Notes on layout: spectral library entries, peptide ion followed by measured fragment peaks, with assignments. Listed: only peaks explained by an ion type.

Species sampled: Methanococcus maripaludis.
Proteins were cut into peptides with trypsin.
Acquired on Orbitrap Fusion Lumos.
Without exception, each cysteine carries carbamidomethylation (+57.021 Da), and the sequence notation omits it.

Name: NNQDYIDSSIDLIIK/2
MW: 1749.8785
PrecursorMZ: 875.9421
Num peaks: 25
101.070 8 imm. Q
129.102 20 y1-18
130.086 13 y1-17
136.075 28 imm. Y
147.112 27 y1
183.112 11 internal SI-18
201.122 21 internal SI
212.066 17 b2-17
229.092 20 b2
244.092 13 internal QD
260.196 37 y2
316.148 17 internal IDS
340.124 34 b3-17
357.152 17 b3
373.279 16 y3
455.150 26 b4-17
472.177 20 b4
601.391 15 y5
618.215 11 b5-17
867.426 18 prec-17(2+)
888.537 33 y8
1003.565 100 y9
1116.647 65 y10
1279.715 48 y11
1394.730 47 y12
Probability: 0.99

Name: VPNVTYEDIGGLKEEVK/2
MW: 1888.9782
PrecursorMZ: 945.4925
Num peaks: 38
129.101 20 y1-18
136.074 6 imm. Y
147.112 12 y1
169.132 17 a2
184.107 10 internal PN-28
186.123 13 internal NV-28
197.127 18 b2
212.102 82 internal PN
214.119 5 internal NV
246.180 15 y2
259.091 8 internal EE
283.175 12 a3
311.170 100 b3
375.221 8 y3
382.243 34 a4
408.138 6 internal YED
410.238 33 b4
412.217 17 internal PNVT
486.255 12 y4-18
504.263 16 y4
511.284 10 b5
575.283 7 internal PNVTY
632.357 16 y5
790.405 5 y14(2+)
802.457 10 y7
859.484 39 y8
895.959 37 y16(2+)
896.461 51 y16(2+)+i
918.420 14 b8
936.482 10 prec-18(2+)
936.984 14 prec-17(2+)
972.567 34 y9
1087.595 31 y10
1216.633 35 y11
1379.695 40 y12
1480.745 63 y13
1579.805 11 y14
1693.856 17 y15
Probability: 0.99

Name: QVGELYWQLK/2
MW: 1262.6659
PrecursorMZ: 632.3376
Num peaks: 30
101.070 15 a1
102.054 10 imm. E
129.101 35 y1-18
130.085 14 y1-17
136.075 58 imm. Y
147.112 25 y1
159.091 21 imm. W
187.070 73 internal GE
200.138 100 a2
210.123 22 b2-18
211.107 25 b2-17
228.133 30 b2
260.195 29 y2
286.140 10 internal VGE
300.154 26 internal GEL
315.146 26 internal WQ
370.245 10 y3-18
371.229 21 y3-17
388.255 24 y3
396.189 14 b4-18
397.172 32 b4-17
478.210 20 internal YWQ
574.334 58 y4
623.335 94 prec-18(2+)
672.339 12 b6-18
737.396 72 y5
850.478 57 y6
979.522 15 y7
986.470 16 b8-18
1036.542 86 y8
Probability: 0.99

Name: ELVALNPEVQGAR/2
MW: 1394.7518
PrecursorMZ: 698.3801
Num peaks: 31
157.132 3 internal AL-28
171.112 4 internal VA
175.118 5 y1
185.127 4 internal AL
215.138 32 a2
225.122 8 b2-18
228.133 4 internal LN
243.133 33 b2
284.195 4 internal LVA
299.170 4 internal ALN
303.176 5 y3
324.190 22 b3-18
342.201 18 b3
357.176 3 internal EVQ
378.702 7 y7(2+)
385.241 2 a4
395.228 14 b4-18
413.238 15 b4
431.236 5 y4
498.328 3 a5
526.320 3 b5
530.303 10 y5
640.364 2 b6
659.345 4 y6
739.371 3 y7-17
756.397 100 y7
853.412 9 y8-17
870.439 69 y8
983.522 37 y9
1054.559 44 y10
1153.628 12 y11
Probability: 0.99

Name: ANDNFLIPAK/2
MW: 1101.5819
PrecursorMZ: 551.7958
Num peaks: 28
84.080 14 imm. K-17
86.096 55 imm. L/I
88.039 8 imm. D
120.080 44 imm. F
129.101 26 y1-18
130.085 13 y1-17
141.101 9 internal PA-28
147.112 30 y1
158.091 5 a2
169.060 10 b2-17
169.097 7 internal PA
186.086 12 b2
200.138 70 y2-18
201.122 12 y2-17
218.149 12 y2
230.076 9 internal ND
233.163 18 internal FL-28
261.158 5 internal FL
301.113 6 b3
315.202 100 y3
375.201 8 internal NFL
377.144 10 internal DNF
428.285 14 y4
541.369 8 y5
545.198 7 b5-17
562.224 6 b5
688.440 6 y6
917.501 10 y8
Probability: 0.99

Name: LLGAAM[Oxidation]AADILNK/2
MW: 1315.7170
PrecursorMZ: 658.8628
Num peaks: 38
129.101 23 y1-18
130.085 7 y1-17
147.112 16 y1
171.112 6 internal LG
199.179 100 a2
200.102 10 internal GAA
219.079 8 internal AM[Oxidation]
227.174 36 b2
242.149 12 internal LGA
244.128 13 y2-17
261.155 31 y2
284.196 39 b3
290.115 6 internal AAM[Oxidation]
313.186 13 internal LGAA
327.238 13 a4
347.138 8 internal GAAM[Oxidation]
355.233 10 b4
374.239 25 y3
405.143 6 internal M[Oxidation]AAD
446.234 9 y8(2+)
481.751 8 y9(2+)
487.322 22 y4
513.780 8 y11-64(2+)
545.781 10 y11(2+)
626.864 6 prec-64(2+)
673.385 29 y6
744.422 47 y7
766.404 6 b9-64
827.459 16 y8-64
830.408 18 b9
891.456 34 y8
898.494 17 y9-64
943.487 6 b10
962.492 36 y9
1026.553 38 y11-64
1033.528 10 y10
1073.534 6 y11-17
1090.548 73 y11
Probability: 0.99